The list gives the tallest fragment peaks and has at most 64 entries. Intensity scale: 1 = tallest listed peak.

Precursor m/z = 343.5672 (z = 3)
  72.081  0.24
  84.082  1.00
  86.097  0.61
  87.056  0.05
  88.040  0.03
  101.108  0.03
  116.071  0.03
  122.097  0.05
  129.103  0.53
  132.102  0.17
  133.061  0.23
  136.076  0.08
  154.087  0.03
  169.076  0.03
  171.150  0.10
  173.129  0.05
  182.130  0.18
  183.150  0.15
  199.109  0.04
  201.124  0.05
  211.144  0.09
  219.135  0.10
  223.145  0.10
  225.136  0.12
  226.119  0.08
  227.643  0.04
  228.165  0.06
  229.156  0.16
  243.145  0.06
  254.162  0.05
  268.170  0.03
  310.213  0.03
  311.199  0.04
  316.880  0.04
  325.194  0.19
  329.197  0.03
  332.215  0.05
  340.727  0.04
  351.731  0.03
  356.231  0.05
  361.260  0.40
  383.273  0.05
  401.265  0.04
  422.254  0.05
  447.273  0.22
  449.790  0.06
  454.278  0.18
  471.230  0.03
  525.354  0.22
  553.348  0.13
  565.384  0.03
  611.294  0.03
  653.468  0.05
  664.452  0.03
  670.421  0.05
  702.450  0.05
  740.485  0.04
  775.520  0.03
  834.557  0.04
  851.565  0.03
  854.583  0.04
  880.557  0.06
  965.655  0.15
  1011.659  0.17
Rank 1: KVVKNKISL
Estimated confidence: high
Chemical formula: C47H89N13O12; Monoisotopic mass: 1027.6754 Da; Cleavages seen: 4 of 8; Protein: Flavin-containing monooxygenase 5 (FMO5, P49326); Position in protein: 344-352
Labelled peaks:
132.102: y1
219.135: y2
702.450: y6
351.731: y6(2+)
401.265: y7(2+)
201.124: y2-18
211.144: b2-17
310.213: b3-17
340.727: b6-17(2+)
880.557: b8-17
101.108: a1
356.231: int NKI
72.081: imm. V
84.082: imm. K-17
86.097: imm. L/I
87.056: imm. N

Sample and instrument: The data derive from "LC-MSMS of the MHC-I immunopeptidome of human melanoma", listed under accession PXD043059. Taxon: Homo sapiens. Conditions of this sample: extract: MHC class I immunoprecipitated peptides. No enzymatic digestion preceded the measurement of these peptides. Instrument = orbitrap.